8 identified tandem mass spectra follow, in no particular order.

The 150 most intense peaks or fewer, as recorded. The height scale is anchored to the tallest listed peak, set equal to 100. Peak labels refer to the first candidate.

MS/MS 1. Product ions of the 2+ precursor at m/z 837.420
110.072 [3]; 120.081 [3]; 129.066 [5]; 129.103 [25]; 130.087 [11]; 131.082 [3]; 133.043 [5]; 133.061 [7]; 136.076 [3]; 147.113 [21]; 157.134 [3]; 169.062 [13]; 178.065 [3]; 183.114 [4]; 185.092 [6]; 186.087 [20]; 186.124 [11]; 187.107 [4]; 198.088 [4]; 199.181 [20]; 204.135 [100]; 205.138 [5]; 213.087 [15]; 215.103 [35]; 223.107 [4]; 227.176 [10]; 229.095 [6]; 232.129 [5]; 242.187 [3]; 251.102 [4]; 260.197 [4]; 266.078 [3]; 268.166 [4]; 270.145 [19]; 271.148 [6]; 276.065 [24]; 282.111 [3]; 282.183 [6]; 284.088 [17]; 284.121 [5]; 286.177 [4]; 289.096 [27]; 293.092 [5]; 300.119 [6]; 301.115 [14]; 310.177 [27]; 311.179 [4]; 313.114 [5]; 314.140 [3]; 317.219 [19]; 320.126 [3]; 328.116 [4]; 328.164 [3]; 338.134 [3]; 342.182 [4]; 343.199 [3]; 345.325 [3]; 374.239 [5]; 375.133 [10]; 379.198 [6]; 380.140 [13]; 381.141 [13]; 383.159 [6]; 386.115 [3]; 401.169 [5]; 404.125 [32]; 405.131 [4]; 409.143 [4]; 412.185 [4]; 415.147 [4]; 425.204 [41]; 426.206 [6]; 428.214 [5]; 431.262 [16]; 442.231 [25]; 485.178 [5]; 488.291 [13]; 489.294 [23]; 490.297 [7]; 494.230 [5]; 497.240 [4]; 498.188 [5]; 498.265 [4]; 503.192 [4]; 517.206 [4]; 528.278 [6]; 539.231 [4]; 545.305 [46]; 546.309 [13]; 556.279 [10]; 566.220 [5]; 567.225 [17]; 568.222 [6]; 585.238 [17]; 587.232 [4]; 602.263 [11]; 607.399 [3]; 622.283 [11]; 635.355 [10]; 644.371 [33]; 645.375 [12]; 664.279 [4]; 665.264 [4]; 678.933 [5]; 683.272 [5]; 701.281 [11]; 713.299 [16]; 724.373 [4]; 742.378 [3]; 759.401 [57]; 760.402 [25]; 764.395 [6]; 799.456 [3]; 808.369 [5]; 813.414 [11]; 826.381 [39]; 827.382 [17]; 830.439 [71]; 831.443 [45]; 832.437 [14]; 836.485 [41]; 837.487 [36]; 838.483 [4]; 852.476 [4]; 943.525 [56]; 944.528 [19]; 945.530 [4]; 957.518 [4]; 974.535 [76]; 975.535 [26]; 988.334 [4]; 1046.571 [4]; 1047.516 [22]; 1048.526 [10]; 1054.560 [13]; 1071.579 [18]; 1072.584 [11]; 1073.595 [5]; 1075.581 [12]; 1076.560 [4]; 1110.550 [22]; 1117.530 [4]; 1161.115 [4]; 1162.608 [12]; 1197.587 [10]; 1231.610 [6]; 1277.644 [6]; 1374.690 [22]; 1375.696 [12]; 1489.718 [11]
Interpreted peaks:
y1 +K: 147.113
y2 +G: 204.135
y3 +I: 317.219
y4 +N: 431.262
y5 +N: 545.305
y6 +V: 644.371
y7 +D: 759.401
y8 +A: 830.439
y9 +L: 943.525
y10 +Q: 1071.579
y11 +C(cam): 1231.610
b4: 442.231
b5 +C(cam): 602.263
y1-H2O: 129.103
y1-NH3: 130.087
y2-H2O: 186.124
y2-NH3: 187.107
y5-NH3: 528.278
y7-NH3: 742.378
y8-NH3: 813.414
y10-NH3: 1054.560
b3-NH3: 310.177
b4-NH3: 425.204
b5-NH3: 585.238
b6-NH3: 713.299
b7-NH3: 826.381
internal-VD: 215.103
internal-NN: 229.095
internal-DC(cam): 276.065
internal-C(cam)Q: 289.096
internal-VNN: 328.164
internal-VDC(cam): 375.133
internal-DC(cam)Q: 404.125
internal-QLAD: 428.214
internal-VDC(cam)Q: 503.192
internal-DC(cam)QL: 517.206
imm(C(cam)): 133.043
y2 M+1: 205.138
b3-NH3 M+1: 311.179
internal-DC(cam)Q M+1: 405.131
b4-NH3 M+1: 426.206
y5 M+1: 546.309
y6 M+1: 645.375
y7 M+1: 760.402
b7-NH3 M+1: 827.382
y8 M+1: 831.443
y9 M+1: 944.528
y9 M+2: 945.530
y10 M+1: 1072.584
y10 M+2: 1073.595
Call: QVVDC(cam)QLADVNNIGK selected as M+1 (confidence 0.90)

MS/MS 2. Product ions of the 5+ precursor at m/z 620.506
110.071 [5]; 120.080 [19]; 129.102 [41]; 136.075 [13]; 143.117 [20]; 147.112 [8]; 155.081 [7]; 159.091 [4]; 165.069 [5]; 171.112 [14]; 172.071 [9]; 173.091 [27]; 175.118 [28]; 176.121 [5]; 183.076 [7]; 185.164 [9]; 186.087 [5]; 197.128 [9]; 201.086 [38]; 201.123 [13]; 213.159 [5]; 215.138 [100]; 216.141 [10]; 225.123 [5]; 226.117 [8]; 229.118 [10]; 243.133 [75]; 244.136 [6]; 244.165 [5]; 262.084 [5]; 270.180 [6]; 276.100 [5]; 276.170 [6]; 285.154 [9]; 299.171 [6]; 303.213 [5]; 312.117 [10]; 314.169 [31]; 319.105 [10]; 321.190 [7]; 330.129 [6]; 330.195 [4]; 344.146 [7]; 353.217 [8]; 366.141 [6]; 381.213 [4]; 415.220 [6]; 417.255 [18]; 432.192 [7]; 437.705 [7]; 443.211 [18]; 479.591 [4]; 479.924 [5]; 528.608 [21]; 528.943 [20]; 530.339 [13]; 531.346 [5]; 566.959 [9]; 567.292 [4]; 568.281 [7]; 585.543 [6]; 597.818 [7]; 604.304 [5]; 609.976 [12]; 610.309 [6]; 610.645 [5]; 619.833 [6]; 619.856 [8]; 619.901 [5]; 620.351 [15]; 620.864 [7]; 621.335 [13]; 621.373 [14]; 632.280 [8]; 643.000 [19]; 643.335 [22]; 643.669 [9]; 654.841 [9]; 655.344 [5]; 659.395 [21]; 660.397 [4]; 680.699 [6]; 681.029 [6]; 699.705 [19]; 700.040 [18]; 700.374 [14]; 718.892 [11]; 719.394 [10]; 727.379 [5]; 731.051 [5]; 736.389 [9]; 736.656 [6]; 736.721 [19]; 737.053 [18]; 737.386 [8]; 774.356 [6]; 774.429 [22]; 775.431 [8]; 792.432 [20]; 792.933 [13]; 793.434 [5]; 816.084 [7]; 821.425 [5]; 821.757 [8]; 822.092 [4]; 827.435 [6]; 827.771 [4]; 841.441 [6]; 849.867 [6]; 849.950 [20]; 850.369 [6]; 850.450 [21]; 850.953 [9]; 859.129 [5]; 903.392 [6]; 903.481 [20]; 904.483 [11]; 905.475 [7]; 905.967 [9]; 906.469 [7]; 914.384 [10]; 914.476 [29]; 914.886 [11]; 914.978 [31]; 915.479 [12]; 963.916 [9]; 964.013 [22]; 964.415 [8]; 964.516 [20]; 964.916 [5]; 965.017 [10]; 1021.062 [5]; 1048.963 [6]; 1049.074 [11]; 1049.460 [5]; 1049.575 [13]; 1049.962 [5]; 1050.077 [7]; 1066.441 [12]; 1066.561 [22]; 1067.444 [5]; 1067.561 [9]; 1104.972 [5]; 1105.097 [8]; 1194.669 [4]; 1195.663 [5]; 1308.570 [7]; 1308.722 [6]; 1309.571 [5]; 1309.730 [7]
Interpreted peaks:
y1 +R: 175.118
y2 +K: 303.213
y3 +N: 417.255
y4 +I: 530.339
y5 +E: 659.395
y5^2: 330.195
y9^2: 597.818
y10^2 +N: 654.841
y11^2 +K: 718.892
y11^3: 479.591
y12^3 +F: 528.608
y13^3 +D: 566.959
y14^3 +E: 609.976
y15^3 +V: 643.000
y16^3 +L: 680.699
y17^3 +G: 699.705
b2 +LE: 243.133
b3 +A: 314.169
b4 +E: 443.211
y5-H2O^2: 321.190
b2-H2O: 225.123
a2: 215.138
a4: 415.220
internal-GLV: 270.180
internal-LGN: 285.154
internal-QGL: 299.171
internal-EAE-H2O: 312.117
internal-GNM(ox): 319.105
internal-EAE: 330.129
internal-VED: 344.146
internal-LGNM(ox): 432.192
imm(F): 120.080
imm(Y): 136.075
y1 M+1: 176.121
a2 M+1: 216.141
b2 M+1: 244.136
y11^3 M+1: 479.924
y12^3 M+1: 528.943
y4 M+1: 531.346
y13^3 M+1: 567.292
y14^3 M+1: 610.309
y14^3 M+2: 610.645
y15^3 M+1: 643.335
y15^3 M+2: 643.669
y10^2 M+1: 655.344
y5 M+1: 660.397
y16^3 M+1: 681.029
y17^3 M+1: 700.040
y17^3 M+2: 700.374
y11^2 M+1: 719.394
Call: LEAELGNM(ox)QGLVEDFKNKYEDEINKR (confidence 0.99)

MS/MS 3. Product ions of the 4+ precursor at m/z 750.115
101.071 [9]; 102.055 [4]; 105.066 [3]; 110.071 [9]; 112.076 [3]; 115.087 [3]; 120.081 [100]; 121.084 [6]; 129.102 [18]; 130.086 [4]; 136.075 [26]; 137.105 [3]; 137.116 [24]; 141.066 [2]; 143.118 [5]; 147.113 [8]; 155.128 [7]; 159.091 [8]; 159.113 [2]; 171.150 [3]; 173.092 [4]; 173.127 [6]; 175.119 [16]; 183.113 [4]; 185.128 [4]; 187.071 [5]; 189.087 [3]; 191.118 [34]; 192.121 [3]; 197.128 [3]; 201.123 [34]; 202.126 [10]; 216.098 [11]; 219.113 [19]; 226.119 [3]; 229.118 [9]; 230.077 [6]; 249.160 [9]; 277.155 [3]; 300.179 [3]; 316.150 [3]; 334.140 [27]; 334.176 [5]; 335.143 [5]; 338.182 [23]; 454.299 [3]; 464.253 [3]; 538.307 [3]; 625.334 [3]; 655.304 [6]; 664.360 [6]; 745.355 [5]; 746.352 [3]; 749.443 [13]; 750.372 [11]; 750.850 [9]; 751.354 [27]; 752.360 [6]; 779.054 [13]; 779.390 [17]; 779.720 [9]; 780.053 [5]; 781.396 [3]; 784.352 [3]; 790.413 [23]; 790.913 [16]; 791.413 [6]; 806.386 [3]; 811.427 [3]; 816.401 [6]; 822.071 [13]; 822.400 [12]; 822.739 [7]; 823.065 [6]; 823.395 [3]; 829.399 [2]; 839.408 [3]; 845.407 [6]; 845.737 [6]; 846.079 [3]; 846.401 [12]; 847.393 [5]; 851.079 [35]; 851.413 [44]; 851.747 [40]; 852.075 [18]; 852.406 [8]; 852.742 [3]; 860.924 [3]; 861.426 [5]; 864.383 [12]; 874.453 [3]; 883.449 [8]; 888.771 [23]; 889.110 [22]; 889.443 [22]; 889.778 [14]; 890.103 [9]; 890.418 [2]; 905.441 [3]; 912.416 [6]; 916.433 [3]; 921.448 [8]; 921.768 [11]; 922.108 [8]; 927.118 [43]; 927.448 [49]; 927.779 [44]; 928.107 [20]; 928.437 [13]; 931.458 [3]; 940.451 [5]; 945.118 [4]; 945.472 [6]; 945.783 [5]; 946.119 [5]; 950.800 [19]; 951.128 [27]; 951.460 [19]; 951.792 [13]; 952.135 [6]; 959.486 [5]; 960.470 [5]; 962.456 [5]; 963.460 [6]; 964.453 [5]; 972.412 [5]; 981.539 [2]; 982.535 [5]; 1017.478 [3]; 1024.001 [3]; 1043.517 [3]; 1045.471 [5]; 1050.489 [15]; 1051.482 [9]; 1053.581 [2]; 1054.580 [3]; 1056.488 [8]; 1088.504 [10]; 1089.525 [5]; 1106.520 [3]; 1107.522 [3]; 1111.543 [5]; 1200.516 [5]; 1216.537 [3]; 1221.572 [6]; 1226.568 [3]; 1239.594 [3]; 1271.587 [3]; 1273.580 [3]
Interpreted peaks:
y1 +R: 175.119
y2 +Y: 338.182
y5 +STE: 655.304
y6 +E: 784.352
y9 +AKQ: 1111.543
y10 +Q: 1239.594
y13^2 +ALR: 790.413
y20^3: 779.054
y21^3 +E: 822.071
y22^3 +S: 851.079
y23^3 +L: 888.771
y24^3 +D: 927.118
y25^3 +A: 950.800
b2 +FA: 219.113
b3 +D: 334.140
b19^2: 1043.517
y14-NH3^2: 839.408
a2: 191.118
internal-LS-CO: 173.127
internal-LS-H2O: 183.113
internal-AL: 185.128
internal-AD: 187.071
internal-ST: 189.087
internal-LS: 201.123
internal-DL: 229.118
internal-ND: 230.077
internal-DLS: 316.150
imm(Q): 101.071
imm(E): 102.055
imm(F): 120.081
imm(Y): 136.075
imm(F) M+1: 121.084
a2 M+1: 192.121
internal-LS M+1: 202.126
b3 M+1: 335.143
y20^3 M+1: 779.390
y20^3 M+2: 779.720
y20^3 M+3: 780.053
y13^2 M+1: 790.913
y13^2 M+2: 791.413
y21^3 M+1: 822.400
y21^3 M+2: 822.739
y22^3 M+1: 851.413
y22^3 M+2: 851.747
y22^3 M+3: 852.075
y23^3 M+1: 889.110
y23^3 M+2: 889.443
y23^3 M+3: 889.778
y24^3 M+1: 927.448
y24^3 M+2: 927.779
y24^3 M+3: 928.107
y25^3 M+1: 951.128
y25^3 M+2: 951.460
y25^3 M+3: 951.792
Call: FADLSEAANRNNDALRQAKQESTEYR (confidence 0.99)

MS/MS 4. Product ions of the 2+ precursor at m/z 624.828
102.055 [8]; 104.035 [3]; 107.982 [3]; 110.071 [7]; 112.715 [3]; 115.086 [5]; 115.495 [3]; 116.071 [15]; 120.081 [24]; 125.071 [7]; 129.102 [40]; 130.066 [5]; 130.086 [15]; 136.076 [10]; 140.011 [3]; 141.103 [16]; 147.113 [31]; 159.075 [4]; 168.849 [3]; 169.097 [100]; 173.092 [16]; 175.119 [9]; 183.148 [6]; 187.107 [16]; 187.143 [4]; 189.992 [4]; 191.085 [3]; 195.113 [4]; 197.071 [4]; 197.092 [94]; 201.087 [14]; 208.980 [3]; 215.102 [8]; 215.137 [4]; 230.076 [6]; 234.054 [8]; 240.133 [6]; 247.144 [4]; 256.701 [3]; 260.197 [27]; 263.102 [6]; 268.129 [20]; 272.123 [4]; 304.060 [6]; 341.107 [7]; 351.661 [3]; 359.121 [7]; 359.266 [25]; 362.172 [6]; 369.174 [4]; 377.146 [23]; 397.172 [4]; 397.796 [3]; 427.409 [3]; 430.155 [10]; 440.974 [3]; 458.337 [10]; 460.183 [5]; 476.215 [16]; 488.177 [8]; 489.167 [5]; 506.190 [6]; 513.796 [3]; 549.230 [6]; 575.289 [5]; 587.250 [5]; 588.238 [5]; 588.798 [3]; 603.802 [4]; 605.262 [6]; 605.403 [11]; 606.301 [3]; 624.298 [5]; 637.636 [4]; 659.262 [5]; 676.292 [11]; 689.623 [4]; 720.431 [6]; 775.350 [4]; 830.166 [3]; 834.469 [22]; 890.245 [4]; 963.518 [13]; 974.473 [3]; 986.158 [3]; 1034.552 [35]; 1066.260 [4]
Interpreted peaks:
y1 +K: 147.113
y2 +L: 260.197
y3 +V: 359.266
y4 +V: 458.337
y5 +F: 605.403
y6 +D: 720.431
y7 +N: 834.469
y8 +E: 963.518
y9 +A: 1034.552
b2 +(ac)-TA: 215.102
y1-H2O: 129.102
y1-NH3: 130.086
b2-H2O: 197.092
b3-H2O: 268.129
b4-H2O: 397.172
a1: 116.071
a2: 187.107
internal-AE-CO: 173.092
internal-AE: 201.087
internal-ND: 230.076
internal-FV: 247.144
internal-DF: 263.102
internal-AAE: 272.123
internal-END-H2O: 341.107
internal-END: 359.121
internal-DFV: 362.172
internal-NDF: 377.146
internal-AEND: 430.155
internal-NDFV: 476.215
internal-ENDF: 506.190
imm(E): 102.055
imm(F): 120.081
Call: (ac)-TAAENDFVVLK (confidence 0.99)

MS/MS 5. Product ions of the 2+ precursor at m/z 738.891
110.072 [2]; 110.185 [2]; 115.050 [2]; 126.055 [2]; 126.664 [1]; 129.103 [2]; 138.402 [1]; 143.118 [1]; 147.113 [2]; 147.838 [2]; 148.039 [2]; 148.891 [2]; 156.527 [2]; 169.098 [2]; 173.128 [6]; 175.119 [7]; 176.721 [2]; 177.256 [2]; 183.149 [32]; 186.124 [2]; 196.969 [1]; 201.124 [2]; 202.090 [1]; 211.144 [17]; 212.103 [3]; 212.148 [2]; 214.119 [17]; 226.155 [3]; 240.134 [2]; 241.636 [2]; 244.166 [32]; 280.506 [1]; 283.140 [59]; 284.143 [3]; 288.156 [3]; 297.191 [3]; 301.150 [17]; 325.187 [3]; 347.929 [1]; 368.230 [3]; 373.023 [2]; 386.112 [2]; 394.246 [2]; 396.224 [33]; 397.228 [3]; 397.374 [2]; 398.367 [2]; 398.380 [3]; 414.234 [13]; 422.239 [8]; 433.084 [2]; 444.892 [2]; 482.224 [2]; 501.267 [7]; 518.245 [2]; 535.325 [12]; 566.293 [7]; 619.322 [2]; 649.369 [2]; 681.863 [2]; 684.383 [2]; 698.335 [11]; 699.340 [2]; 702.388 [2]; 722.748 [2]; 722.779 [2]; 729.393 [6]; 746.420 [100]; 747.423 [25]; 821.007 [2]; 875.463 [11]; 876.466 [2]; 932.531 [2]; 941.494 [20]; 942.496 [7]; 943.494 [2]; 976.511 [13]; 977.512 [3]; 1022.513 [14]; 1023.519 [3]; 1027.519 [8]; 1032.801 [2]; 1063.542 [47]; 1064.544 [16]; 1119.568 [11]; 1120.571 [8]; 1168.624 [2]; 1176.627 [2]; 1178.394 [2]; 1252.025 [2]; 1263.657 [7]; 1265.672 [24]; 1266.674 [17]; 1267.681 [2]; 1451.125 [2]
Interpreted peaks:
y1 +R: 175.119
y5: 649.369
y6 +P: 746.420
y7 +E: 875.463
y8 +T: 976.511
y9 +S: 1063.542
y10 +I: 1176.627
y11 +S: 1263.657
y12^2 +V: 681.863
b1 +(carb)-A: 115.050
b2 +V: 214.119
b3 +S: 301.150
b4 +I: 414.234
b5 +S: 501.267
y6-NH3: 729.393
b3-H2O: 283.140
b4-H2O: 396.224
a2: 186.124
internal-SI-CO: 173.128
internal-SI: 201.124
internal-SIS: 288.156
b3-H2O M+1: 284.143
b4-H2O M+1: 397.228
y6 M+1: 747.423
y7 M+1: 876.466
y8 M+1: 977.512
y9 M+1: 1064.544
Call: (carb)-AVSISTEPPTYLR (confidence 0.99)

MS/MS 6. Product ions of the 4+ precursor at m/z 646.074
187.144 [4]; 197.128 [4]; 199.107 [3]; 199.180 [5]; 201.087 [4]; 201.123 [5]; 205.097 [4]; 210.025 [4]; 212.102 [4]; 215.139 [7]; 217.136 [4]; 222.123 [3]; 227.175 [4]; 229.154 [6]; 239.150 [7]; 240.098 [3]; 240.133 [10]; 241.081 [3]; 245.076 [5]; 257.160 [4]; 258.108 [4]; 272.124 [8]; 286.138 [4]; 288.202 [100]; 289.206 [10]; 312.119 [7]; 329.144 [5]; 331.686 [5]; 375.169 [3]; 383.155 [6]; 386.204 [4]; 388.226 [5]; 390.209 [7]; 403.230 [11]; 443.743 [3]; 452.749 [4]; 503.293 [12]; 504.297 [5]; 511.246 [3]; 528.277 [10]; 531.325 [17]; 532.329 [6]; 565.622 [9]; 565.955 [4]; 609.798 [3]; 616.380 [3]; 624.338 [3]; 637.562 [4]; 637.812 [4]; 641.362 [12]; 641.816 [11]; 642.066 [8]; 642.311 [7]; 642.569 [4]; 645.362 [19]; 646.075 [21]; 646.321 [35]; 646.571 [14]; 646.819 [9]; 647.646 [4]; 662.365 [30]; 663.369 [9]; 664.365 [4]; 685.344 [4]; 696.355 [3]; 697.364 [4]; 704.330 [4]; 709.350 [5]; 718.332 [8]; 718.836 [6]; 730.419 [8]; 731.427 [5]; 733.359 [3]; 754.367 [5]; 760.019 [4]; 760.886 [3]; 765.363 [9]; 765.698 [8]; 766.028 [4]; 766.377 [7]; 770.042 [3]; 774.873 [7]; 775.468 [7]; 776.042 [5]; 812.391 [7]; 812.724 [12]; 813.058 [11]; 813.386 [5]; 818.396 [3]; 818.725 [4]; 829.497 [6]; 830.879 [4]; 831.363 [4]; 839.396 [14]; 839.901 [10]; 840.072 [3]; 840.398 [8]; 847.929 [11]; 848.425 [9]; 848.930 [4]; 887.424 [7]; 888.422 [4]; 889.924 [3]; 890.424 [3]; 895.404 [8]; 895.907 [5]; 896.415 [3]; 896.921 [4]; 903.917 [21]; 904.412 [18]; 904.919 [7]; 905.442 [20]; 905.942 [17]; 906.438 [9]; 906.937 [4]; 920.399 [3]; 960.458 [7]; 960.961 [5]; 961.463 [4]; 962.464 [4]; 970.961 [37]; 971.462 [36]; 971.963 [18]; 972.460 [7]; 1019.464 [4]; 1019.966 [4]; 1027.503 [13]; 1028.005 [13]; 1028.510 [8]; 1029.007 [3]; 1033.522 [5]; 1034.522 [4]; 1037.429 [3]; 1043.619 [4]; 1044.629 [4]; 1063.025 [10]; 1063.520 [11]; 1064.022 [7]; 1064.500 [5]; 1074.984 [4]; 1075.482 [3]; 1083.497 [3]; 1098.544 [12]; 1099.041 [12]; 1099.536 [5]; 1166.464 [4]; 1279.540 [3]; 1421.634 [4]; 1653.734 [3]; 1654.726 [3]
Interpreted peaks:
y2 +IR: 288.202
y3 +D: 403.230
y4 +K: 531.325
y5 +M: 662.365
y5^2: 331.686
y6^2 +I: 388.226
y7^2 +E: 452.749
y13^2: 847.929
y13^3: 565.622
y14^2 +D: 905.442
y15^2 +M: 970.961
y16^2 +I: 1027.503
y16^3: 685.344
y17^2 +A: 1063.025
y18^2 +A: 1098.544
y20^3 +QE: 818.396
b2 +KQ: 257.160
b3 +E: 386.204
b5 +AA: 528.277
b6 +I: 641.362
b8 +MD: 887.424
b12^2: 718.332
b13^2 +I: 774.873
b14^2 +E: 839.396
b15^2 +E: 903.917
b16^2 +I: 960.458
b19^3 +MKD: 765.363
y7-H2O^2: 443.743
b2-H2O: 239.150
b2-NH3: 240.133
b5-NH3: 511.246
b6-NH3: 624.338
b14-NH3^2: 830.879
b15-NH3^2: 895.404
prec-NH3^4: 641.816
prec^4: 646.075
internal-EA: 201.087
internal-QE-H2O: 240.098
internal-QE: 258.108
internal-EAA: 272.124
internal-QEA: 329.144
internal-MKD: 375.169
y2 M+1: 289.206
y4 M+1: 532.329
y13^3 M+1: 565.955
prec-NH3^4 M+1: 642.066
prec-NH3^4 M+2: 642.311
prec^4 M+1: 646.321
prec^4 M+2: 646.571
prec^4 M+3: 646.819
y5 M+1: 663.369
b12^2 M+1: 718.836
b19^3 M+1: 765.698
b19^3 M+2: 766.028
y20^3 M+1: 818.725
b14^2 M+1: 839.901
b14^2 M+2: 840.398
y13^2 M+1: 848.425
y13^2 M+2: 848.930
b8 M+1: 888.422
b15-NH3^2 M+1: 895.907
b15-NH3^2 M+2: 896.415
b15-NH3^2 M+3: 896.921
b15^2 M+1: 904.412
b15^2 M+2: 904.919
y14^2 M+1: 905.942
y14^2 M+2: 906.438
y14^2 M+3: 906.937
b16^2 M+1: 960.961
b16^2 M+2: 961.463
y15^2 M+1: 971.462
y15^2 M+2: 971.963
y15^2 M+3: 972.460
y16^2 M+1: 1028.005
y16^2 M+2: 1028.510
y16^2 M+3: 1029.007
y17^2 M+1: 1063.520
y17^2 M+2: 1064.022
y18^2 M+1: 1099.041
y18^2 M+2: 1099.536
Call: KQEAAIMDYNRDIEEIMKDIR (confidence 0.99)

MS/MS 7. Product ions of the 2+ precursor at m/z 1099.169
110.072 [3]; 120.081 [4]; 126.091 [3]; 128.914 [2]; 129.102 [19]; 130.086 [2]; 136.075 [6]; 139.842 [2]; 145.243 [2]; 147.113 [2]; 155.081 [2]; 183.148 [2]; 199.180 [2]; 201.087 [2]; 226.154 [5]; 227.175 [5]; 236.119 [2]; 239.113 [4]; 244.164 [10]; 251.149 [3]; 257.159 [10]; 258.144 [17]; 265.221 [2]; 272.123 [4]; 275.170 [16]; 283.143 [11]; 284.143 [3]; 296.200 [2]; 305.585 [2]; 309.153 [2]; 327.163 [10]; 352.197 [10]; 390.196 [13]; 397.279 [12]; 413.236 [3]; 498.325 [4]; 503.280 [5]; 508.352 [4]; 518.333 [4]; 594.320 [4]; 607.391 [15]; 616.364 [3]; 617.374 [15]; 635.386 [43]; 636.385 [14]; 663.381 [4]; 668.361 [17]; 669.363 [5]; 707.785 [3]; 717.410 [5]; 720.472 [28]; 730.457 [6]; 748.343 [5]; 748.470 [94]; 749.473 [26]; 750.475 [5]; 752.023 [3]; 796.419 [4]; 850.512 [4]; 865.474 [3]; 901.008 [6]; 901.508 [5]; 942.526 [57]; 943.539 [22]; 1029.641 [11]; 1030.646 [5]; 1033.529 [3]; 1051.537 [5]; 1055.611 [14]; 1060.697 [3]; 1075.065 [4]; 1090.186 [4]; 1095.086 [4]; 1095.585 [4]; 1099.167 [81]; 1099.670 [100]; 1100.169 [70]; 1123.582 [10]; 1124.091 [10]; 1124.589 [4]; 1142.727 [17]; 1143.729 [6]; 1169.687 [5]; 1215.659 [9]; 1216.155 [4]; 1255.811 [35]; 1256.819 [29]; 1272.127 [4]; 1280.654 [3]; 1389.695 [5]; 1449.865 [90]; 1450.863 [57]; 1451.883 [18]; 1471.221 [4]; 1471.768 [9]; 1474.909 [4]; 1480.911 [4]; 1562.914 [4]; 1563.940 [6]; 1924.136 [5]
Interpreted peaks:
y1 +K: 147.113
y2 +Q: 275.170
y3 +D: 390.196
y4 +L: 503.280
y5 +L: 616.364
y6 +T: 717.410
y8 +PQ: 942.526
y9 +L: 1055.611
y13: 1449.865
y15^2 +HL: 850.512
b3 +(ac)-LLK: 397.279
b4 +T: 498.325
b5 +H: 635.386
b6 +L: 748.470
b9 +PLA: 1029.641
b10 +L: 1142.727
b11 +L: 1255.811
b13 +PQ: 1480.911
y1-H2O: 129.102
y1-NH3: 130.086
y2-H2O: 257.159
y2-NH3: 258.144
b5-H2O: 617.374
b6-H2O: 730.457
b14-H2O: 1563.940
a5: 607.391
a6: 720.472
prec^2: 1099.167
internal-LL-CO: 199.180
internal-LL: 227.175
internal-TH: 239.113
internal-HL: 251.149
internal-PQT-H2O: 309.153
internal-PQT: 327.163
internal-THL: 352.197
internal-PQTLLD: 668.361
imm(H): 110.072
b5 M+1: 636.385
internal-PQTLLD M+1: 669.363
b6 M+1: 749.473
b6 M+2: 750.475
b9 M+1: 1030.646
prec^2 M+1: 1099.670
prec^2 M+2: 1100.169
b10 M+1: 1143.729
b11 M+1: 1256.819
y13 M+1: 1450.863
Call: (ac)-LLKTHLPLALLPQTLLDQK (confidence 0.95)

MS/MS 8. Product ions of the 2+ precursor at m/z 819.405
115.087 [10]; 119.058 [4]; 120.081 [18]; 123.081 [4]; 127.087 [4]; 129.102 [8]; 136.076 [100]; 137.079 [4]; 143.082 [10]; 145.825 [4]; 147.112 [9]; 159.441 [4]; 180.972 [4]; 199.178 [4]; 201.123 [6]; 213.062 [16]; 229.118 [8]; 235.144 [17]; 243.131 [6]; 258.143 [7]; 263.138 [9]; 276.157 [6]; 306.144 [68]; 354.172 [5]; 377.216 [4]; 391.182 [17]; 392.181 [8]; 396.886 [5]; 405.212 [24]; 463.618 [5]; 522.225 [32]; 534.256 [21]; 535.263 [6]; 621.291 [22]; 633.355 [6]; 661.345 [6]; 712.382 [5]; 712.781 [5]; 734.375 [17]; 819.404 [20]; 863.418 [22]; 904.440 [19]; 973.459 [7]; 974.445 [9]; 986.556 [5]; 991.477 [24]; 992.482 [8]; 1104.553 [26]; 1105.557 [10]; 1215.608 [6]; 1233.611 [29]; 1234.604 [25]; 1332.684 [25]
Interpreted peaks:
y1 +K: 147.112
y2 +E: 276.157
y3 +D: 391.182
y4 +M: 522.225
y5 +V: 621.291
y6 +L: 734.375
y7 +E: 863.418
y8 +Q: 991.477
y9 +L: 1104.553
y10 +E: 1233.611
y11 +V: 1332.684
b1 +(carb)-V: 143.082
b2 +Y: 306.144
b3 +V: 405.212
b4 +E: 534.256
b7 +LQE: 904.440
y1-H2O: 129.102
y2-H2O: 258.143
y8-H2O: 973.459
y8-NH3: 974.445
a1: 115.087
a3: 377.216
prec^2: 819.404
internal-VE-CO: 201.123
internal-VE: 229.118
internal-YV-CO: 235.144
internal-YV: 263.138
internal-YVE: 392.181
imm(Y): 136.076
imm(Y) M+1: 137.079
b4 M+1: 535.263
y8 M+1: 992.482
y9 M+1: 1105.557
y10 M+1: 1234.604
Call: (carb)-VYVELQELVMDEK (confidence 0.99)

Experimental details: Organism of origin: Homo sapiens. Digested with trypsin. The method of fragmentation was HCD.